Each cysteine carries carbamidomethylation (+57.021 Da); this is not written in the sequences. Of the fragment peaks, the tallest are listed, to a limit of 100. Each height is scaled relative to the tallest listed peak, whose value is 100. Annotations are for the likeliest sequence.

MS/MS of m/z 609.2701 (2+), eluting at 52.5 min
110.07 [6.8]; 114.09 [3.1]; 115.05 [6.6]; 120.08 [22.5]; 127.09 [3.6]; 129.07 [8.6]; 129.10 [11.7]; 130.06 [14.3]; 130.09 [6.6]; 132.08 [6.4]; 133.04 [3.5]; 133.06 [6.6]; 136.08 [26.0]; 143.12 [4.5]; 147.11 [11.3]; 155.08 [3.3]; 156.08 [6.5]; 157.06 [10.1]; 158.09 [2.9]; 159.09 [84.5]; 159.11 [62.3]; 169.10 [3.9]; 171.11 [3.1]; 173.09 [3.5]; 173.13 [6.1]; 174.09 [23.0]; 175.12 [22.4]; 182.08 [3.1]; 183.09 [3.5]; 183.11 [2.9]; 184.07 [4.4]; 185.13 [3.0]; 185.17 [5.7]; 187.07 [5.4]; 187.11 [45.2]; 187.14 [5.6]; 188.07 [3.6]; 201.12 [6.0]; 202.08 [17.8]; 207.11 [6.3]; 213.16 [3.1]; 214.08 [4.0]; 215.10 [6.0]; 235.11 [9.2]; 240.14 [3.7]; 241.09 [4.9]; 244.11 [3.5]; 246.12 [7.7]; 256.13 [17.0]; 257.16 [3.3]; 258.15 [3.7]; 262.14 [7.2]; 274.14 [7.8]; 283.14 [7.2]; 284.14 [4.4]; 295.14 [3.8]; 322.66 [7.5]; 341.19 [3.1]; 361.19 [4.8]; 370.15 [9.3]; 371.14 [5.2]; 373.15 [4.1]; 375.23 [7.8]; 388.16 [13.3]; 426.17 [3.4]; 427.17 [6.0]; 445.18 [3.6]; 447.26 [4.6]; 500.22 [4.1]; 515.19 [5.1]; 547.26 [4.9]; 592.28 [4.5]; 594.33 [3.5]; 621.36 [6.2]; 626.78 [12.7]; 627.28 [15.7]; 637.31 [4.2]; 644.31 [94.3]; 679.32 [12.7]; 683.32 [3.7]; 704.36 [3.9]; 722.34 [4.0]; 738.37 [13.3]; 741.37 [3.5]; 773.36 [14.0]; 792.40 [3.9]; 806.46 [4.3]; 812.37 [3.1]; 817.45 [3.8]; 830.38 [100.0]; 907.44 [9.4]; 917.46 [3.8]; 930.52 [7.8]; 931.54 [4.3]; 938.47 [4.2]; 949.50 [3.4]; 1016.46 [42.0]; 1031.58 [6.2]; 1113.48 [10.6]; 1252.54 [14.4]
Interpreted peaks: 175.12 y1 +R, 361.19 y3 +GE, 547.26 y4 +W, 644.31 y5 +P, 322.66 y5 2+, 773.36 y6 +E, 830.38 y7 +G, 1016.46 y8 +W, 202.08 b2 +NS, 388.16 b3 +W, 445.18 b4 +G, 158.09 y1-NH3, 627.28 y5-NH3, 812.37 y7-H2O, 500.22 y8-NH3 2+, 184.07 b2-H2O, 370.15 b3-H2O, 371.14 b3-NH3, 427.17 b4-H2O, 174.09 a2, 187.07 int. GE, 244.11 int. WG, 284.14 int. PW, 373.15 int. WGE, 159.09 immonium W
Interpretation: NSWGEPWGER
Match probability: 0.99
Lower-ranked matches: none close
Modified residues: none | Elemental formula: C54H72N16O17 | Theoretical neutral mass: 1216.5261 Da | Source protein: Cathepsin Z (CTSZ, Q9UBR2) | Residues: 261-270 | Neutral mass: 1216.526 Da | Residues the ladder does not order: N1-S2, G8-E9

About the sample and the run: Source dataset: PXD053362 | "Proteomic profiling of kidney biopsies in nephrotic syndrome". The sample originates from Homo sapiens. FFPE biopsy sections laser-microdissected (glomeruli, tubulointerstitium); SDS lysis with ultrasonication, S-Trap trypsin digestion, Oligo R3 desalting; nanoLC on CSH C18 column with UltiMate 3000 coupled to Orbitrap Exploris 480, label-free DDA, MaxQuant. Experimental condition: material: laser-microdissected kidney biopsy tissue (FFPE); clinical group: idiopathic nephrotic syndrome. Cleaved with trypsin. MS instrument: Orbitrap Exploris 480 | fragmentation: HCD.